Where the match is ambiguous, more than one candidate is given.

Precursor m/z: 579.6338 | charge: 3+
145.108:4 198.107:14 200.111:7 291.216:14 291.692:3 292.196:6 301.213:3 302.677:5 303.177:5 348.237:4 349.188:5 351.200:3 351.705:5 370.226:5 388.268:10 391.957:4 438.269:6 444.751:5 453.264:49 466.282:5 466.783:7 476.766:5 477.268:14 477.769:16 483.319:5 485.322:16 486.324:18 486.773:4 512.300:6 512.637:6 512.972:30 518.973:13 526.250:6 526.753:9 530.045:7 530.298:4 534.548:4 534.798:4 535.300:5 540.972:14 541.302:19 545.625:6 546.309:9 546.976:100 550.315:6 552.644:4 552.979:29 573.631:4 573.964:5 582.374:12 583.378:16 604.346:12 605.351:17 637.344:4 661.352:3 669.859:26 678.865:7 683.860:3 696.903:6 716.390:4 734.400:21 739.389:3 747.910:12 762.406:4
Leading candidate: (itraq4)-RPAGGRPS(ph)PSAMGK(itraq4) 99%
Mods: an iTRAQ 4-plex tag on the N-terminus, phosphorylation on S8 and an iTRAQ 4-plex tag on K14; Formula: C64[13C]6H122N23[15N]2O22PS; Cleavages seen: 7 of 13; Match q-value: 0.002; Protein: La-related protein 4B (LARP4B, Q92615); Species: Homo sapiens; Stretches of unproven order: P2-R6, P7-S8, A11-M12
Interpreted peaks:
145.108  whole tag
291.216  y1
301.213  b1
348.237  y2
370.226  b6 2+
453.264  b8-H3PO4 2+
546.976  precursor-H3PO4 3+
550.315  y4
573.631  precursor-H2O 3+
573.964  precursor-NH3 3+
637.344  y5
669.859  y13-H3PO4 2+
716.390  y6-H2O
734.400  y6

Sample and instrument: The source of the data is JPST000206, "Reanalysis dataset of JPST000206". The sample material stems from Homo sapiens. Conditions of this sample: strain: HCT116; material: cells; extract: IMAC phosphopeptide enrichment; itraq mix: metastatic clone (116, 117) and non-metastatic parent clone (114, 115). Enzyme used for proteolysis: trypsin. Spectra from LTQ Orbitrap Velos.